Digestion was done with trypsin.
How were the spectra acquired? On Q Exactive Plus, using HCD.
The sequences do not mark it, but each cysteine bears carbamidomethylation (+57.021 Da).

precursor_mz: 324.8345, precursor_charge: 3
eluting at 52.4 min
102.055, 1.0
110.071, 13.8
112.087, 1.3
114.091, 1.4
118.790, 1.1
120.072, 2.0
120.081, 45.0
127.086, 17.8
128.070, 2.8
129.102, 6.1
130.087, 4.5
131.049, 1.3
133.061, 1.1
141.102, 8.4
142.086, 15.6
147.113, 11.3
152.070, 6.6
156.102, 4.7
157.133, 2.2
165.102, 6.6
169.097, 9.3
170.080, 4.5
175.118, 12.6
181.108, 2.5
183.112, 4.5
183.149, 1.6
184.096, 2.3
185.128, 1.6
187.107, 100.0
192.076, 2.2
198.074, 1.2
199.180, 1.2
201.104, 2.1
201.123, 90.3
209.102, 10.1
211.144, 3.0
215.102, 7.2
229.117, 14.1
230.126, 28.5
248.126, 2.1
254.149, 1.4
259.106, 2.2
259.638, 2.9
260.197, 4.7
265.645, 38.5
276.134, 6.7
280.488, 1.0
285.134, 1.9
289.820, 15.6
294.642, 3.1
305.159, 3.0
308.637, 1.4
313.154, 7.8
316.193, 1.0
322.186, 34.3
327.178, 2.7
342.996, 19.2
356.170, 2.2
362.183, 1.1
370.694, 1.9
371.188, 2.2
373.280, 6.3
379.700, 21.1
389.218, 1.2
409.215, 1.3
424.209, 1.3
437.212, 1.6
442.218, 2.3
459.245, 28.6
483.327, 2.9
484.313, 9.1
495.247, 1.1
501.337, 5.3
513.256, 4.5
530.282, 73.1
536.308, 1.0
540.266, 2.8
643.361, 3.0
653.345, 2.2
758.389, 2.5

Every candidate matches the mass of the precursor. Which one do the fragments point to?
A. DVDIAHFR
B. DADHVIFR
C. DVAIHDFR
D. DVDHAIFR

Selected: A, DVDIAHFR.

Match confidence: near certain
Fragment annotation:
ion	m/z
immonium H	110.071
immonium R-NH3	112.087
immonium F	120.081
internal IA-CO	157.133
y1	175.118
internal AH-CO	181.108
internal IA	185.128
a2	187.107
internal DI-CO	201.123
internal AH	209.102
b2	215.102
internal DI	229.117
y3 2+	230.126
y4 2+	265.645
internal HF	285.134
y2-NH3	305.159
y2	322.186
internal AHF	356.170
y6-H2O 2+	370.694
y6-NH3 2+	371.188
y6 2+	379.700
internal DIAH	437.212
y3-NH3	442.218
y3	459.245
y4-NH3	513.256
y4	530.282
y5	643.361
y6	758.389